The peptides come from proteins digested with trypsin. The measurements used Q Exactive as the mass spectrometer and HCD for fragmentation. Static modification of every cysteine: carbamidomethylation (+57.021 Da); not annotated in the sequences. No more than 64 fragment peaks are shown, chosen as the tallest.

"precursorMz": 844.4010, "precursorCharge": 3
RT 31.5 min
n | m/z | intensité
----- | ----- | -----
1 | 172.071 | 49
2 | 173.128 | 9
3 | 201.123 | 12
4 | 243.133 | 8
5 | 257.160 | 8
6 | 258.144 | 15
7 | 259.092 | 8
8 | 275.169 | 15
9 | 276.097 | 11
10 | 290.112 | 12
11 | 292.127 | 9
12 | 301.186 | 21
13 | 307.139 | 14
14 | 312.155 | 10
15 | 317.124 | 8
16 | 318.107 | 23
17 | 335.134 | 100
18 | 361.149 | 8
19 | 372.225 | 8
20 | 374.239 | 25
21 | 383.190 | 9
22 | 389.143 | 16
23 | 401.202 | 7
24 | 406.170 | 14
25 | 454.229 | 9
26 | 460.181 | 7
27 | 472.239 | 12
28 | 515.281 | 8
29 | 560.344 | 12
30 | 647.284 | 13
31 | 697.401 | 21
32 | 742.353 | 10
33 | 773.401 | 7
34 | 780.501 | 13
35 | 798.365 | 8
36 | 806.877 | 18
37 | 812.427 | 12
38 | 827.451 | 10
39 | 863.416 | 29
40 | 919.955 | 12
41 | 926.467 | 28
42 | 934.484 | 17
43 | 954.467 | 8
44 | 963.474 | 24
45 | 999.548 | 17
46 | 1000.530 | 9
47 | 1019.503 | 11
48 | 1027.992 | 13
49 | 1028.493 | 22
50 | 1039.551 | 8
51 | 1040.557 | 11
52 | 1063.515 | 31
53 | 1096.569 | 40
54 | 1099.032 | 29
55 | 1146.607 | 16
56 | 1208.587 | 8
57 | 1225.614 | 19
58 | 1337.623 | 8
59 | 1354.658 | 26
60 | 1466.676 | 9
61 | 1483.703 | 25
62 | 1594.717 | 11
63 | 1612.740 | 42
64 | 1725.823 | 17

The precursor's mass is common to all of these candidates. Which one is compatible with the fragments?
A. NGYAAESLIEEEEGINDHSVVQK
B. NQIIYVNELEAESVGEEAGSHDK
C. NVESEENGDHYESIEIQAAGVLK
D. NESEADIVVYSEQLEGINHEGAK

It's A: NGYAAESLIEEEEGINDHSVVQK.

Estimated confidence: 0.99
Peaks accounted for: y2 275.17 | y3 374.24 | y5 560.34 | y6 697.40 | y7 812.43 | y8 926.47 | y9 1039.55 | y10 1096.57 | y11 1225.61 | y12 1354.66 | y13 1483.70 | y13++ 742.35 | y14 1612.74 | y14++ 806.88 | y15 1725.82 | y15++ 863.42 | y16++ 919.96 | y17++ 963.47 | y18++ 1027.99 | y19++ 1063.52 | y20++ 1099.03 | b2 172.07 | b3 335.13 | b4 406.17 | y2-H2O 257.16 | y2-NH3 258.14 | y11-NH3 1208.59 | y12-NH3 1337.62 | y13-NH3 1466.68 | y14-H2O 1594.72 | y14-NH3++ 798.37 | y17-H2O++ 954.47 | b3-H2O 317.12 | b3-NH3 318.11 | b4-NH3 389.14 | b5-NH3 460.18 | a3 307.14 | int SL-CO 173.13 | int SL 201.12 | int IE 243.13 | int EE 259.09 | int GYA 292.13 | int AESL 401.20 | y18++ M+1 1028.49